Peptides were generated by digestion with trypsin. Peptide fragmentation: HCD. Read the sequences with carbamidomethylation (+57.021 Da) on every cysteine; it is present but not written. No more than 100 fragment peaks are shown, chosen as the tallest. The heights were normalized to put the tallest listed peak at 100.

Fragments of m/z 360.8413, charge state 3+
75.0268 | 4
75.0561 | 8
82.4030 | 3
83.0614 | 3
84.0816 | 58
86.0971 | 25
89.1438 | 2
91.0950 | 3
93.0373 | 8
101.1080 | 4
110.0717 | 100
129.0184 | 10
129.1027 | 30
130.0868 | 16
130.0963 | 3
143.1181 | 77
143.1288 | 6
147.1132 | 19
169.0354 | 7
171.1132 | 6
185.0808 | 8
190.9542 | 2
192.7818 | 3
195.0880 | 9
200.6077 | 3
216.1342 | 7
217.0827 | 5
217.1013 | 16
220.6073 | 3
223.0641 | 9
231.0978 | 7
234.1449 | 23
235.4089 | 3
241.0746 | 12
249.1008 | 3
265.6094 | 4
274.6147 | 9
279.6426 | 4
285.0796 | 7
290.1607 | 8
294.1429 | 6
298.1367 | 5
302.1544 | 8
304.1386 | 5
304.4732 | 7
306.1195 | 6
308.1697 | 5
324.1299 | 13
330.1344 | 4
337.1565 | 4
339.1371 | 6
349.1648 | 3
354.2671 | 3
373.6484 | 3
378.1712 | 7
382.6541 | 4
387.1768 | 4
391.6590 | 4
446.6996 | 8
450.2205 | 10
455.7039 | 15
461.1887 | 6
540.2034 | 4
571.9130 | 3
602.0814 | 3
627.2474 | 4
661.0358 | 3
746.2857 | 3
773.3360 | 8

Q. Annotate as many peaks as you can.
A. 147.1132 = y1 +K, 234.1449 = y2 +S, 450.2205 = y4 +SE, 294.1429 = y5^2 +H, 773.3360 = y7 +GE, 387.1768 = y7^2, 455.7039 = y8^2 +H, 304.1386 = y8^3, 171.1132 = b2 +GI, 308.1697 = b3 +H, 129.1027 = y1-H2O, 130.0868 = y1-NH3, 216.1342 = y2-H2O, 217.1013 = y4-NH3^2, 378.1712 = y7-H2O^2, 446.6996 = y8-H2O^2, 290.1607 = b3-H2O, 143.1181 = a2, 195.0880 = internal HG, 217.0827 = internal SE, 306.1195 = internal HGE-H2O, 324.1299 = internal HGE, 461.1887 = internal HGEH, 84.0816 = immonium K-NH3, 86.0971 = immonium L/I, 101.1080 = immonium K, 110.0717 = immonium H

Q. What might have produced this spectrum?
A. GIHGEHSESK
Certainty: 0.99
Alternative assignments: -